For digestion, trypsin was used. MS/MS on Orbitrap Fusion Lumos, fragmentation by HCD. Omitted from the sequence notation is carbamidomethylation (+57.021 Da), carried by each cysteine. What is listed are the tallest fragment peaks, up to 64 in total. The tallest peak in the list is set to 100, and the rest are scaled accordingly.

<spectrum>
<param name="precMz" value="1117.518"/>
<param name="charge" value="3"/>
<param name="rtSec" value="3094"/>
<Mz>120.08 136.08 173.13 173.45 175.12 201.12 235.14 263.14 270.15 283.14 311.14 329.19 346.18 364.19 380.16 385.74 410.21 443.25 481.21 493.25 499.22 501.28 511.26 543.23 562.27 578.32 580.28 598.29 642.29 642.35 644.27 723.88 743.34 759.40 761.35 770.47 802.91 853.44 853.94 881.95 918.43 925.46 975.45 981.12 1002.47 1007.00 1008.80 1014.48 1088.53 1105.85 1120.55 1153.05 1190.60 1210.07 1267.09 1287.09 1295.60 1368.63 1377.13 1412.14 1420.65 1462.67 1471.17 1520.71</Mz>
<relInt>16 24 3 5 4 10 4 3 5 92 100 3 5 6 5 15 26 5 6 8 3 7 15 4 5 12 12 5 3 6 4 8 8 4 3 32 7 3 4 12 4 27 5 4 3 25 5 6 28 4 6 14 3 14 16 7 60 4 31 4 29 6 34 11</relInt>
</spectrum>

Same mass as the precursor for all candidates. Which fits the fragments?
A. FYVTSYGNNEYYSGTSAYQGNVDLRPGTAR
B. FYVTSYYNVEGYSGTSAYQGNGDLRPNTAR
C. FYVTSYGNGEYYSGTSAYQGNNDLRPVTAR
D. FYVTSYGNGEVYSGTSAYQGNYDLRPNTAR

A
Matched b and y ion counts: 29 for A, 12 for B, 15 for C and 13 for D.

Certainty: high
Assignments: 120.08 is imm(F); 136.08 is imm(Y); 173.13 is int. VT-CO; 175.12 is y1; 201.12 is int. VT; 235.14 is int. YV-CO; 263.14 is int. YV; 283.14 is a2; 311.14 is b2; 329.19 is y6++; 346.18 is int. YVT-H2O; 364.19 is int. YVT; 385.74 is y7++; 410.21 is b3; 443.25 is y8++; 493.25 is b4-H2O; 501.28 is y5; 511.26 is b4; 578.32 is y11++; 580.28 is b5-H2O; 598.29 is b5; 642.35 is y12++; 723.88 is y13++; 743.34 is b6-H2O; 759.40 is y14++; 761.35 is b6; 770.47 is y7; 802.91 is y15++; 853.44 is y16++; 853.94 is y16++ M+1; 881.95 is y17++; 925.46 is y18++; 981.12 is y27+++; 1007.00 is y19++; 1088.53 is y20++; 1153.05 is y21++; 1210.07 is y22++; 1267.09 is y23++; 1287.09 is y24-NH3++; 1295.60 is y24++; 1368.63 is y25-NH3++; 1377.13 is y25++; 1412.14 is y26-NH3++; 1420.65 is y26++; 1462.67 is y27-NH3++; 1471.17 is y27++; 1520.71 is y28++